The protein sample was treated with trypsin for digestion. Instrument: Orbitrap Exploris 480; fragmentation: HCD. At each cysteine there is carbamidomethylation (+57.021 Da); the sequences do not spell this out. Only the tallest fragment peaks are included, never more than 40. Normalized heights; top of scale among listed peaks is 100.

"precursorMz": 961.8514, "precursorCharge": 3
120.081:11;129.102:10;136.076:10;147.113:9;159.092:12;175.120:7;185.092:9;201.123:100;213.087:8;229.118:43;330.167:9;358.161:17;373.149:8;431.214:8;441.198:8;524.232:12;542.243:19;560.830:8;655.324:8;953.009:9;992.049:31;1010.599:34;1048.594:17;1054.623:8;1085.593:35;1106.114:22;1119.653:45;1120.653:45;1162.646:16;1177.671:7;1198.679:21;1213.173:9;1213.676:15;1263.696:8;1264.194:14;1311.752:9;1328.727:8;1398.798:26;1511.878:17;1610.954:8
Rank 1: DIETTLDIGWEVLSILPERELTNVK [0.99]
PTMs: none | Elemental formula: C129H211N31O43 | Theoretical neutral mass: 2882.5277 Da | Error: +1.6 ppm | Share of listed intensity explained: 69% | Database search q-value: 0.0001 | Order not fixed by the main ion series: D1-I2, G9-E11, P17-V24
Fragment ions: a2 = 201.123, b2 = 229.118, y9 = 1085.593, y17^2 = 992.049, y12 = 1398.798, y19^2 = 1106.114, y10 = 1198.679, b5-18 = 542.243, b3 = 358.161, y18^2 = 1048.594, y13 = 1511.878, y20^2 = 1162.646, y21^2+i = 1213.676, y22^2+i = 1264.194, Imm-W = 159.092, y1-18 = 129.102, y1 = 147.113, y11 = 1311.752, a3 = 330.167, y21^2 = 1213.173, y22^2 = 1263.696, b4-18 = 441.198, y14 = 1610.954, int(GWE) = 373.149, int(TTLD) = 431.214, b6-18 = 655.324